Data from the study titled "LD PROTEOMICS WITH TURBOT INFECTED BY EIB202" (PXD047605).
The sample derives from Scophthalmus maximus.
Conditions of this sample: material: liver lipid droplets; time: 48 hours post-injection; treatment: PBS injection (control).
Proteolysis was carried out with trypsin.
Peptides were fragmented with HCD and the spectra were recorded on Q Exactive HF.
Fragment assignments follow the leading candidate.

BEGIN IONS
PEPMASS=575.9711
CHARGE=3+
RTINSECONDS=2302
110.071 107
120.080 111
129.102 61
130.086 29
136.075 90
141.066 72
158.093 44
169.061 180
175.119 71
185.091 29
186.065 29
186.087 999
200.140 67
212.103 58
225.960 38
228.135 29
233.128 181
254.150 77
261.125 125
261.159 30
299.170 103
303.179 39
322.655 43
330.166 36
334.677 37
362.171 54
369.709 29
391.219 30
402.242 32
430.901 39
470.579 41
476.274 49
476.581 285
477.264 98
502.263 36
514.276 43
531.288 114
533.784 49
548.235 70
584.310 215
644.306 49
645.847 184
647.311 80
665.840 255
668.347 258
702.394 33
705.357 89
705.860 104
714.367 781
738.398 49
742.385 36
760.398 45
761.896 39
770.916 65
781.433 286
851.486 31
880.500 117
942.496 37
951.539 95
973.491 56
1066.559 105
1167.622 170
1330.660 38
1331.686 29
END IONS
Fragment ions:
175.119  y(1)
303.179  y(2)
402.242  y(3)
531.288  y(4)
668.347  y(5)
334.677  y(5)^2+
781.433  y(6)
391.219  y(6)^2+
880.500  y(7)
951.539  y(8)
476.274  y(8)^2+
1066.559  y(9)
533.784  y(9)^2+
1167.622  y(10)
584.310  y(10)^2+
1330.660  y(11)
665.840  y(11)^2+
714.367  y(12)^2+
476.581  y(12)^3+
770.916  y(13)^2+
514.276  y(13)^3+
186.087  b(2)
299.170  b(3)
705.357  y(12)-H2O^2+
705.860  y(12)-NH3^2+
761.896  y(13)-H2O^2+
169.061  b(2)-NH3
158.093  a(2)
200.140  internal NL-CO
228.135  internal NL
233.128  internal PY-CO
261.125  internal PY
362.171  internal PYT
548.235  internal PYTDA
110.071  imm. H
136.075  imm. Y
Proposed sequence: ANLPYTDAVIHEVQR
Reliability: 99%
PTMs: none
Monoisotopic mass: 1724.8846 Da
Error: +4.0 ppm
Share of listed intensity explained: 78%
Backbone bonds with an ion: 13 of 14
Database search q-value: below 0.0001
Measured neutral mass: 1724.891 Da
Order not fixed by the main ion series: A1-N2